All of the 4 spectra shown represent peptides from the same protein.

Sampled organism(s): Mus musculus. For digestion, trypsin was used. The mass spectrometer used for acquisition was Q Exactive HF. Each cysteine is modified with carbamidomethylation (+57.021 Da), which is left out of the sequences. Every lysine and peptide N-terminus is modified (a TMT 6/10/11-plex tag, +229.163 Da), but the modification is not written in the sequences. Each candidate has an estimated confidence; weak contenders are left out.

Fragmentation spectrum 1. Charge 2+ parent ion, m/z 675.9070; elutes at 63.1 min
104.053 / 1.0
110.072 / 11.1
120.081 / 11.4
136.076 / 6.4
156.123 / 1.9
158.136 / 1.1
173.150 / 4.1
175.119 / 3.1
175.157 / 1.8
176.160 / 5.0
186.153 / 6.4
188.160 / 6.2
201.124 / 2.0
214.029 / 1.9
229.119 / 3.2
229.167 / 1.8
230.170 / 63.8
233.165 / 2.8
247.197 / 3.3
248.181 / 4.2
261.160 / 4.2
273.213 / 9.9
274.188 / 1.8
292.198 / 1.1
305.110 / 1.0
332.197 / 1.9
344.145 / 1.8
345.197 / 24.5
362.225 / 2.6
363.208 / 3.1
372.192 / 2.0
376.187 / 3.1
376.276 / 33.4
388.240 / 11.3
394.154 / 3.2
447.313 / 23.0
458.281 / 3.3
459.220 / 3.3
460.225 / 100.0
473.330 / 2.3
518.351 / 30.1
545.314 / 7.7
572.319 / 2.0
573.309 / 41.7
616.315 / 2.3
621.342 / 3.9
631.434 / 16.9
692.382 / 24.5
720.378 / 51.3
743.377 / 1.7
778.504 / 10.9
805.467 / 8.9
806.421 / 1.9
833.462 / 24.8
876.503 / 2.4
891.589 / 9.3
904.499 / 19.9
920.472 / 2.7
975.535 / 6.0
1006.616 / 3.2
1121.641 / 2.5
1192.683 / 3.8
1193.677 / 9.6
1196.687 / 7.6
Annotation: {"376.276": "y1", "447.313": "y2", "518.351": "y3", "631.434": "y4", "778.504": "y5", "891.589": "y6", "1006.616": "y7", "345.197": "b1", "460.225": "b2", "573.309": "b3", "720.378": "b4", "833.462": "b5", "904.499": "b6", "975.535": "b7", "545.314": "a3", "692.382": "a4", "805.467": "a5", "876.503": "a6", "201.124": "internal DL-CO", "229.119": "internal DL", "233.165": "internal LF-CO", "261.160": "internal LF", "332.197": "internal FLA", "376.187": "internal DLF", "120.081": "imm(F)", "230.170": "whole tag"}
Peptide: DDLFLAAK, probability 99%

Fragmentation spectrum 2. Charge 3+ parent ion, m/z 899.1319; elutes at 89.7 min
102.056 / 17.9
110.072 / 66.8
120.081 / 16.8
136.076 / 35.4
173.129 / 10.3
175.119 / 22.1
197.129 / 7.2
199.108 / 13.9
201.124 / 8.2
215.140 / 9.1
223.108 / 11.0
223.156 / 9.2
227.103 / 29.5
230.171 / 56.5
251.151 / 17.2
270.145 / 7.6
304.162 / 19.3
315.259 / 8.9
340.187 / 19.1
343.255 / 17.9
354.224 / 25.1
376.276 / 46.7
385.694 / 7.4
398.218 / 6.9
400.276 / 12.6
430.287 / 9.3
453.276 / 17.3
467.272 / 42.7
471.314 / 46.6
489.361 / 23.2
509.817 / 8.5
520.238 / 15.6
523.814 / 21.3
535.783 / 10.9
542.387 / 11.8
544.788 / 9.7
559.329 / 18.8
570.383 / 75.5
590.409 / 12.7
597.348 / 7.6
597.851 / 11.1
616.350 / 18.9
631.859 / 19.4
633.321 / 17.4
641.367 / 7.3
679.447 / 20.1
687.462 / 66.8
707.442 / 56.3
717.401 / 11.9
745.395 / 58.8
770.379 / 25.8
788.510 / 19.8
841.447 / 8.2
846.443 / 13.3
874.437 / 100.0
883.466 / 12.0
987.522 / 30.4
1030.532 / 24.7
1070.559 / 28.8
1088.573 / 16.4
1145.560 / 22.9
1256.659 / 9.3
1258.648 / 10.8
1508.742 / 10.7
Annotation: {"175.119": "y1", "304.162": "y2", "520.238": "y4", "633.321": "y5", "770.379": "y6", "385.694": "y6^2+", "883.466": "y7", "1030.532": "y8", "1145.560": "y9", "1258.648": "y10", "1508.742": "y12", "343.255": "b1", "430.287": "b2", "559.329": "b3", "616.350": "b4", "745.395": "b5", "874.437": "b6", "987.522": "b7", "1088.573": "b8", "1070.559": "b8-H2O", "1256.659": "b10-H2O", "315.259": "a1", "717.401": "a5", "846.443": "a6", "173.129": "internal TV-CO", "197.129": "internal LT-H2O", "201.124": "internal TV", "215.140": "internal LT", "223.156": "internal LH-CO", "251.151": "internal LH", "398.218": "internal FLH", "102.056": "imm(E)", "110.072": "imm(H)", "120.081": "imm(F)", "136.076": "imm(Y)", "230.171": "whole tag"}
Peptide: ISEGEELTVSYIDFLHLSEER, probability 99%
Another precursor seems to contribute: GIAVHPELFSIDNGLLTPTLK/3 at m/z 898.53, with y1 376.276, b2 400.276, b3 471.314, y2 489.361, b4 570.383, y3 590.409, y4 687.462, b5 707.442, y5 788.510

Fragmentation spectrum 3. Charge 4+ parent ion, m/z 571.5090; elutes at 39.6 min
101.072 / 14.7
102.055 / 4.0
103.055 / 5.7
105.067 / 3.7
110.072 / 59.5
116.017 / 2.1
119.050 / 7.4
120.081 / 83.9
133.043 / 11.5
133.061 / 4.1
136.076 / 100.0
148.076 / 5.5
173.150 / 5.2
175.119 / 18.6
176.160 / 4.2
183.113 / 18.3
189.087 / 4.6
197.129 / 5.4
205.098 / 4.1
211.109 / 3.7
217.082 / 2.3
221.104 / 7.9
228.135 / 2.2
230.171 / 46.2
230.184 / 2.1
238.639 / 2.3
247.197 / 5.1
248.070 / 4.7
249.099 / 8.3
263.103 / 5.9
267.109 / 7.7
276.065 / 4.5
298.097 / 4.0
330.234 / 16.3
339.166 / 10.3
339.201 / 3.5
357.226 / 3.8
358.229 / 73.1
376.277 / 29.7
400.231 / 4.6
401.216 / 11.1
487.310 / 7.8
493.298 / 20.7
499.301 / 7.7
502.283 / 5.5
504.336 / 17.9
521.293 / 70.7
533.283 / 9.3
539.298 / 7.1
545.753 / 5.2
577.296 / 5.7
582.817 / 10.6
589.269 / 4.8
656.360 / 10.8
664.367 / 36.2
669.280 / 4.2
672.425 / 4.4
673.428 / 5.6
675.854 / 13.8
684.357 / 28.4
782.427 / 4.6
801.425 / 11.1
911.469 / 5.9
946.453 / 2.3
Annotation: {"376.277": "y1", "504.336": "y2", "664.367": "y3", "801.425": "y4", "401.216": "y4^2+", "545.753": "y6^2+", "589.269": "y7^2+", "669.280": "y8^2+", "358.229": "b1", "521.293": "b2", "684.357": "b3", "946.453": "b5", "487.310": "y2-NH3", "330.234": "a1", "493.298": "a2", "656.360": "a3", "248.070": "internal CS", "249.099": "internal EH-H2O", "263.103": "internal FD", "267.109": "internal EH", "276.065": "internal DC", "298.097": "internal HC", "101.072": "imm(Q)", "102.055": "imm(E)", "110.072": "imm(H)", "120.081": "imm(F)", "133.043": "imm(C(cam))", "136.076": "imm(Y)", "230.171": "whole tag"}
Peptide: QYYFDCSCEHCQK, probability 99%

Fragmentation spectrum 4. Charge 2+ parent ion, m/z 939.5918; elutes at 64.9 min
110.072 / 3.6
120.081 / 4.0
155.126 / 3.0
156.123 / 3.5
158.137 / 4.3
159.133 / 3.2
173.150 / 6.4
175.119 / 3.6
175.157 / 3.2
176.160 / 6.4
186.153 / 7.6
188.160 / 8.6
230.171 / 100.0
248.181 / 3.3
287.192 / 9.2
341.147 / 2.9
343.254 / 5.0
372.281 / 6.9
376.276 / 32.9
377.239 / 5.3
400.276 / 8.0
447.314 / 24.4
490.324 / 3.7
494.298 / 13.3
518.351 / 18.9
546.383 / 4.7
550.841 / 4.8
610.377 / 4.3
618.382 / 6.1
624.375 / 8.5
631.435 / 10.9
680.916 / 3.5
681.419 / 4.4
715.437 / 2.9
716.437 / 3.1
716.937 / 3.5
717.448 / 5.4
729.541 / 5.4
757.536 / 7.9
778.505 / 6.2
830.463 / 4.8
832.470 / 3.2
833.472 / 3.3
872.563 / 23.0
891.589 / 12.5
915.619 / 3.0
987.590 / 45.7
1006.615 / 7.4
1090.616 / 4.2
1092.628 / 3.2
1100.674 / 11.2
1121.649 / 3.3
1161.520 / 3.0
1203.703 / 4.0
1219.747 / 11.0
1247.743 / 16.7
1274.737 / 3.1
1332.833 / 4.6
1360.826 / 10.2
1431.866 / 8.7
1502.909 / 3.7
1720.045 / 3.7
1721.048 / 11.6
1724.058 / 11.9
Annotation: {"376.276": "y1", "447.314": "y2", "518.351": "y3", "631.435": "y4", "778.505": "y5", "891.589": "y6", "1006.615": "y7", "1121.649": "y8", "287.192": "b1", "400.276": "b2", "757.536": "b3", "872.563": "b4", "987.590": "b5", "494.298": "b5^2+", "1100.674": "b6", "550.841": "b6^2+", "1247.743": "b7", "624.375": "b7^2+", "1360.826": "b8", "680.916": "b8^2+", "1431.866": "b9", "716.437": "b9^2+", "1502.909": "b10", "372.281": "a2", "729.541": "a3", "1219.747": "a7", "1332.833": "a8", "120.081": "imm(F)", "230.171": "whole tag", "681.419": "b8^2+ M+1", "716.937": "b9^2+ M+1"}
Peptide: GLKDDLFLAAK, probability 99%

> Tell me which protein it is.
Histone-lysine N-methyltransferase Smyd1 (Smyd1, P97443).

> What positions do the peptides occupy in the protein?
ISEGEELTVSYIDFLHLSEER (242-262), QYYFDCSCEHCQK (269-281), GLKDDLFLAAK (282-292), DDLFLAAK (285-292).

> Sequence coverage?
Together they cover 45 out of 490 residues (9%).